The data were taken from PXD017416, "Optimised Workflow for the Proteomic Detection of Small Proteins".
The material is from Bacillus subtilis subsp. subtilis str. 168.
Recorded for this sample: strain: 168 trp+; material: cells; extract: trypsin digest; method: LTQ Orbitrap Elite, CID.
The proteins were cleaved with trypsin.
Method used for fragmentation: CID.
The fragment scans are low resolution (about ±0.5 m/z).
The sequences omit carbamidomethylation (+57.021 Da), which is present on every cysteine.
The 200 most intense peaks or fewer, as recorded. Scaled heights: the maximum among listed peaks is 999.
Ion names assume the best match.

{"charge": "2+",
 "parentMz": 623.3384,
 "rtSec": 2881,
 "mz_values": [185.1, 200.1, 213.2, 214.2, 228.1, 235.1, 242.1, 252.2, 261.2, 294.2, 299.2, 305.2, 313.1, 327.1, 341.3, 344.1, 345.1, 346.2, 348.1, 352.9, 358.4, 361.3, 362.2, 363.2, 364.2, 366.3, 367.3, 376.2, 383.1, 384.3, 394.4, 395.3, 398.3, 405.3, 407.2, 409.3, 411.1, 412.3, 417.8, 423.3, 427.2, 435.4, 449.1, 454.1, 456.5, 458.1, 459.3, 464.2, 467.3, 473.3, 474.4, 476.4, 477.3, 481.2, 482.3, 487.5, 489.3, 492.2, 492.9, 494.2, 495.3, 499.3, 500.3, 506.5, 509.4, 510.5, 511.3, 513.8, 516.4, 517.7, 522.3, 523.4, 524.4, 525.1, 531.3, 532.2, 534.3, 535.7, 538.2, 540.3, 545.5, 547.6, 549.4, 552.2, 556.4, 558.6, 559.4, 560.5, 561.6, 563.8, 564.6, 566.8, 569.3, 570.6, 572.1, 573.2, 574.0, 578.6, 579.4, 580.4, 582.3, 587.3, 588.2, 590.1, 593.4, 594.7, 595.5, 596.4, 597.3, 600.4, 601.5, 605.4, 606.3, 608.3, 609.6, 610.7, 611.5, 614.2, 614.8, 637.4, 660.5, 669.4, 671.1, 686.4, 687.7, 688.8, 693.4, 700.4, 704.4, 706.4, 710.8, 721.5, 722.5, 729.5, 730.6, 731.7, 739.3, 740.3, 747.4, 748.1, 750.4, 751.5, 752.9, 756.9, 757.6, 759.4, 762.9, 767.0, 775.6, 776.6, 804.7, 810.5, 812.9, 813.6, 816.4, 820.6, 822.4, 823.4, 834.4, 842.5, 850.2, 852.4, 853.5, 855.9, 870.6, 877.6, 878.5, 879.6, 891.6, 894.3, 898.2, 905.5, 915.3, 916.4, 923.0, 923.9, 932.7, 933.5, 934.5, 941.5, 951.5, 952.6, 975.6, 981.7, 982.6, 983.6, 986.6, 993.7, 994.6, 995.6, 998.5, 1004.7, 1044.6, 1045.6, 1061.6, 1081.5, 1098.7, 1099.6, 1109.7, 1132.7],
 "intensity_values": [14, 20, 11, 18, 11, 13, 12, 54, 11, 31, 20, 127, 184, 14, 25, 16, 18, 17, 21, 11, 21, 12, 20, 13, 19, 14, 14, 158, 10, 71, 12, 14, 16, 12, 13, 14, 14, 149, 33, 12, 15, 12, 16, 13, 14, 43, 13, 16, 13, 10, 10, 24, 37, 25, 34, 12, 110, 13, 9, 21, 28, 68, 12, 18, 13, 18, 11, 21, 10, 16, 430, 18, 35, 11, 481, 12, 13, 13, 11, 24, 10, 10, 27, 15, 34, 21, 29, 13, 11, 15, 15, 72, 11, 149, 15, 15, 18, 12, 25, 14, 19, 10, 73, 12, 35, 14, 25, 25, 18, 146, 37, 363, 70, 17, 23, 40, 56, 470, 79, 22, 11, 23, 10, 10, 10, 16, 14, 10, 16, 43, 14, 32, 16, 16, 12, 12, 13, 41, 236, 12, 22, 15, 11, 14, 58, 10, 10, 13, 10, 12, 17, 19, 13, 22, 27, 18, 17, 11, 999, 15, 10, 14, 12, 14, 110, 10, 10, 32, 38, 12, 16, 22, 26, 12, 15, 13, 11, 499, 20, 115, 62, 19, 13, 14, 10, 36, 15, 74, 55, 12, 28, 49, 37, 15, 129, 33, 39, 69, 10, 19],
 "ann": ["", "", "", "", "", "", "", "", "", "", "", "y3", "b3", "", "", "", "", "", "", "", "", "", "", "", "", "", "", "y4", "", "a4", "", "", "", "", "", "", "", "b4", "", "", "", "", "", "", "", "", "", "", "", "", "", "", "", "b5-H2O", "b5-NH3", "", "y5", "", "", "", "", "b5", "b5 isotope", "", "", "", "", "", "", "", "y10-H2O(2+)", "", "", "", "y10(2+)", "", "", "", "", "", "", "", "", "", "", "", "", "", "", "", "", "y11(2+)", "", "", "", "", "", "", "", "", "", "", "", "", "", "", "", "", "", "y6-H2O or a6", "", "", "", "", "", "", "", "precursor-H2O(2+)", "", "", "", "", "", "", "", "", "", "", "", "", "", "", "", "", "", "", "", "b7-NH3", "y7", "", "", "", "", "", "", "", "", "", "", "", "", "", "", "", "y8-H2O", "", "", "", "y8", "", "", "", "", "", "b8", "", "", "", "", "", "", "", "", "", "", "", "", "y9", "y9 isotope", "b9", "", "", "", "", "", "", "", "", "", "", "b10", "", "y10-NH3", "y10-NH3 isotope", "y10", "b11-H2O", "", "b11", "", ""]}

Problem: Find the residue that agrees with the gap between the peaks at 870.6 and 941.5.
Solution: The observed gap, 70.9, agrees with the residue mass of alanine (A), 71.0.

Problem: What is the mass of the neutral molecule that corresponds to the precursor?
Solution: 1244.662 Da. Working: subtract the proton mass 1.00728 from the m/z, then multiply by 2.

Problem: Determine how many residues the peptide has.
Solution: 12 residues long.

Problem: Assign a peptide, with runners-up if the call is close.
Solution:
1) LAQVSEEIAGTK: 99%